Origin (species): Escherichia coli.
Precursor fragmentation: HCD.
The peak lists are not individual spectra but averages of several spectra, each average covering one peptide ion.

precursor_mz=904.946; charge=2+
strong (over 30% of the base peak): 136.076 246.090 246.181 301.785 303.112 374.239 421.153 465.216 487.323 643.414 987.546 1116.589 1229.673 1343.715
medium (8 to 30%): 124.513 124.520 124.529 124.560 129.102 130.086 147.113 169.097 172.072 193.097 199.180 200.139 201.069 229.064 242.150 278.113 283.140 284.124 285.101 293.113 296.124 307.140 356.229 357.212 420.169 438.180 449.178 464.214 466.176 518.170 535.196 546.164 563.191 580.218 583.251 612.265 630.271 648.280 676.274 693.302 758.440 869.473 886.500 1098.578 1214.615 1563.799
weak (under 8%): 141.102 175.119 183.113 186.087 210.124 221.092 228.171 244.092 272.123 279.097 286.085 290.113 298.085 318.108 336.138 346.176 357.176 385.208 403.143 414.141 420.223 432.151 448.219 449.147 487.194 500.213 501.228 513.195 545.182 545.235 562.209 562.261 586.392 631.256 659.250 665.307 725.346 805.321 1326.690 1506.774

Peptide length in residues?
It has 16 residues.

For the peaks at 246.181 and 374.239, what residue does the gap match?
The residue mass of glutamine (Q) is 128.059, which matches the gap of 128.058.

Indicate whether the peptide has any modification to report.
No reportable modification.

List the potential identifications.
1) MNGYNIETQDGVIQVK: 0.99

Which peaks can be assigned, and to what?
129.10 is y1-H2O, 130.09 is y1-NH3, 136.08 is imm Y, 147.11 is y1, 172.07 is int NG, 193.10 is int GY-CO, 221.09 is int GY, 228.17 is y2-H2O, 229.06 is b2-NH3, 242.15 is int IQ, 244.09 is int QD, 246.09 is b2, 246.18 is y2, 272.12 is int DGV, 278.11 is int YN, 285.10 is b3-H2O, 286.09 is b3-NH3, 303.11 is b3, 356.23 is y3-H2O, 357.18 is int NIE, 357.21 is y3-NH3, 374.24 is y3, 385.21 is int DGVI, 438.18 is a4, 448.22 is int GYNI, 449.15 is b4-NH3, 449.18 is int NGYN, 466.18 is b4, 487.32 is y4, 562.21 is b5-H2O, 563.19 is b5-NH3, 580.22 is b5, 586.39 is y5, 643.41 is y6, 665.31 is a6, 676.27 is b6-NH3, 693.30 is b6, 758.44 is y7, 805.32 is b7-NH3, 869.47 is y8-NH3, 886.50 is y8, 987.55 is y9, 1098.58 is y10-H2O, 1116.59 is y10, 1229.67 is y11, 1326.69 is y12-NH3, 1343.72 is y12, 1506.77 is y13, 1563.80 is y14